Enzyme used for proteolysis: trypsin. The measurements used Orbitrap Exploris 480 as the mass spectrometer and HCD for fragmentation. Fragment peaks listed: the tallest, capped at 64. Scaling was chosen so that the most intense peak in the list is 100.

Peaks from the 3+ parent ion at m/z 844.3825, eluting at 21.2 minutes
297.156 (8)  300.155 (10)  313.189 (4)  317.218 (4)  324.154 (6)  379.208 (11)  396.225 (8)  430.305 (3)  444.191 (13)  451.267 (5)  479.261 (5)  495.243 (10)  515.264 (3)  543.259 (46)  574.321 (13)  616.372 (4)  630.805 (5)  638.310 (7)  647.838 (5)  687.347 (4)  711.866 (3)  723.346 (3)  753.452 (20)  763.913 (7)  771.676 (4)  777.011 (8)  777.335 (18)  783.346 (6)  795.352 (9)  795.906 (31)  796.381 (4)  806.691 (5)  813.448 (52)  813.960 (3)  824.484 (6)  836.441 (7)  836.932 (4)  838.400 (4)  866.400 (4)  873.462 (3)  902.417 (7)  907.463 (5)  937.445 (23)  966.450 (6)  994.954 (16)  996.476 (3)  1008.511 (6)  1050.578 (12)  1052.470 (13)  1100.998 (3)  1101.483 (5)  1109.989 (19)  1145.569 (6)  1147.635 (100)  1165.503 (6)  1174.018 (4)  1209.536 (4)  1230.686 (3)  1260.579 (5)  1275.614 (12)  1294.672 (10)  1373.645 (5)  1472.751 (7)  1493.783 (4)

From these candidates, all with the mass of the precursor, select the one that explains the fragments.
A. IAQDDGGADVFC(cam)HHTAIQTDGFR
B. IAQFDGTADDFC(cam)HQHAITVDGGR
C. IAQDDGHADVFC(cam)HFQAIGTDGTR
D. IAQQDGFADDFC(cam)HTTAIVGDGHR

A.

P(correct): 0.99
Assigned peaks:
ion	m/z
y3+	379.208
y6+	723.346
y7+	836.441
y8+	907.463
y9+	1008.511
y10+	1145.569
y15++	902.417
y17++	966.450
y18++	994.954
y19++	1052.470
y20++	1109.989
y21++	1174.018
y22++	1209.536
y22+++	806.691
b3+	313.189
y20-H2O++	1100.998
y20-NH3++	1101.483
y21-NH3++	1165.503